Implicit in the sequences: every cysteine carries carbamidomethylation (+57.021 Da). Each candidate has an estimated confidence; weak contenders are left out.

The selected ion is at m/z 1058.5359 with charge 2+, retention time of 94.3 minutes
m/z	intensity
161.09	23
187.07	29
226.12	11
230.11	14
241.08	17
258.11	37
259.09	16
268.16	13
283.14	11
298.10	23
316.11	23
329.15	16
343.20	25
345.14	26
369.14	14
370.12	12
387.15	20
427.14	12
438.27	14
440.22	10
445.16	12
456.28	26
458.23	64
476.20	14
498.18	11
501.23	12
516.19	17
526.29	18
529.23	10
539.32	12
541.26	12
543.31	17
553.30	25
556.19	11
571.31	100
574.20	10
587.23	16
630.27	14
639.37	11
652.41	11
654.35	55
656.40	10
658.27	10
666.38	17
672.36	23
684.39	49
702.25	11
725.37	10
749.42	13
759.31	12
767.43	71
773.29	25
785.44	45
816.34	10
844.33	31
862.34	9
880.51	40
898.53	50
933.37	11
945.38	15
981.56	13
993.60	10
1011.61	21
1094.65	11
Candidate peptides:
1. IDTGALITLLTAAQEEEGEAA (prob. 99%)
PTMs: none
Chemical formula: C90H150N22O36
Calculated mass: 2115.0583 Da
Precursor mass error: -0.5 ppm
Cleavages seen: 10 of 20
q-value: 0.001
Source protein: EF-hand domain-containing protein (PSYICH_LOCUS14767, A0A9P0D530)
Precursor neutral mass: 2115.057 Da
Stretches of unproven order: I1-A5, T11-A12, Q14-E16, E17-E19
Identified fragments: y(2) at 161.09; y(5) at 476.20; y(8) at 862.34; y(9) at 933.37; b(5) at 458.23; b(6) at 571.31; b(7) at 684.39; b(8) at 785.44; b(9) at 898.53; b(10) at 1011.61; y(4)-H2O at 329.15; y(6)-H2O at 587.23; y(8)-H2O at 844.33; b(5)-H2O at 440.22; b(6)-H2O at 553.30; b(7)-H2O at 666.38; b(8)-H2O at 767.43; b(9)-H2O at 880.51; b(10)-H2O at 993.60; b(11)-H2O at 1094.65; a(6) at 543.31; a(7) at 656.40; internal EG at 187.07; internal TGA at 230.11; internal EE-H2O at 241.08; internal QE at 258.11; internal EE at 259.09; internal EEG-H2O at 298.10; internal EEG at 316.11; internal TGAL at 343.20; internal DTGA at 345.14; internal QEE-H2O at 369.14; internal QEE at 387.15; internal EEEG at 445.16; internal QEEE at 516.19

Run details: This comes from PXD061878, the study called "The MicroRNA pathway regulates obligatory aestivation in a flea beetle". Sample source (organism): Psylliodes chrysocephalus. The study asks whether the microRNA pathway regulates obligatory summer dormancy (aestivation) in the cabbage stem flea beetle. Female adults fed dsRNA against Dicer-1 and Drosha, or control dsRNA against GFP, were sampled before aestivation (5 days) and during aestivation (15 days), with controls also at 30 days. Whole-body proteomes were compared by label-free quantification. Recorded for this sample: material: whole body, adult females (pool of 4). Digest: trypsin. Instrument used: Q Exactive. Fragmentation used: HCD.